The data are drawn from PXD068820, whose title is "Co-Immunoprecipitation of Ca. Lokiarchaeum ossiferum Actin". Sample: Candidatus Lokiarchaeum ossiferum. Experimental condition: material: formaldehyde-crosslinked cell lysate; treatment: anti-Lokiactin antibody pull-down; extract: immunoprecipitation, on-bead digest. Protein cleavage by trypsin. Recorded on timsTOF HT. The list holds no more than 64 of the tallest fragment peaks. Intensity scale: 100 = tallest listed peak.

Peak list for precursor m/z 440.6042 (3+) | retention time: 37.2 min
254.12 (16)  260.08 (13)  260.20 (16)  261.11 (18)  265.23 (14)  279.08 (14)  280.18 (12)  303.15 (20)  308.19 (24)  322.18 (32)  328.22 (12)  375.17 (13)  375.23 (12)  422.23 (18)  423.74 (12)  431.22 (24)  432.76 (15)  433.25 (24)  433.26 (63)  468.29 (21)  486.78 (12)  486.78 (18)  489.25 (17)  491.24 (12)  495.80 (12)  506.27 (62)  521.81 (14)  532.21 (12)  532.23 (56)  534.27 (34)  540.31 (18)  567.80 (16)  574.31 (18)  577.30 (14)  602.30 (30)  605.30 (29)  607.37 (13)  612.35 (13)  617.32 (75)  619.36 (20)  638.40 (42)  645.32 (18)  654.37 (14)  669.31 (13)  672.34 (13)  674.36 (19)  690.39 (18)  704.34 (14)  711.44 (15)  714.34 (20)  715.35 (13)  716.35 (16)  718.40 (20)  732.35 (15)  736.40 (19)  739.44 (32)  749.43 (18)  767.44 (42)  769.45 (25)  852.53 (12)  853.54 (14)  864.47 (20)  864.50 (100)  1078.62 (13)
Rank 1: KITLPEGIHALK (prob. 99%)
PTMs: none | Monoisotopic mass: 1318.7973 Da | Bonds covered: 7 of 11 | Protein's organism: Candidatus Lokiarchaeum | Measured neutral mass: 1318.791 Da
Fragment matches:
254.12 (16)[unknown]  260.08 (13)[unknown]  260.20 (16)[y2]  261.11 (18)[unknown]  265.23 (14)[unknown]  279.08 (14)[unknown]  280.18 (12)[unknown]  303.15 (20)[unknown]  308.19 (24)[unknown]  322.18 (32)[unknown]  328.22 (12)[unknown]  375.17 (13)[unknown]  375.23 (12)[unknown]  422.23 (18)[unknown]  423.74 (12)[y8-H2O(2+)]  431.22 (24)[unknown]  432.76 (15)[y8(2+)]  433.25 (24)[unknown]  433.26 (63)[unknown]  468.29 (21)[y4]  486.78 (12)[b9-NH3(2+)]  486.78 (18)[unknown]  489.25 (17)[unknown]  491.24 (12)[unknown]  495.80 (12)[unknown]  506.27 (62)[unknown]  521.81 (14)[b10-H2O(2+)]  532.21 (12)[unknown]  532.23 (56)[unknown]  534.27 (34)[internal PEGIH]  540.31 (18)[unknown]  567.80 (16)[unknown]  574.31 (18)[unknown]  577.30 (14)[unknown]  602.30 (30)[unknown]  605.30 (29)[unknown]  607.37 (13)[unknown]  612.35 (13)[unknown]  617.32 (75)[unknown]  619.36 (20)[unknown]  638.40 (42)[y6]  645.32 (18)[unknown]  654.37 (14)[unknown]  669.31 (13)[unknown]  672.34 (13)[unknown]  674.36 (19)[unknown]  690.39 (18)[unknown]  704.34 (14)[unknown]  711.44 (15)[a7]  714.34 (20)[unknown]  715.35 (13)[unknown]  716.35 (16)[unknown]  718.40 (20)[unknown]  732.35 (15)[unknown]  736.40 (19)[unknown]  739.44 (32)[b7]  749.43 (18)[y7-H2O]  767.44 (42)[y7]  769.45 (25)[unknown]  852.53 (12)[b8]  853.54 (14)[unknown]  864.47 (20)[unknown]  864.50 (100)[y8]  1078.62 (13)[y10]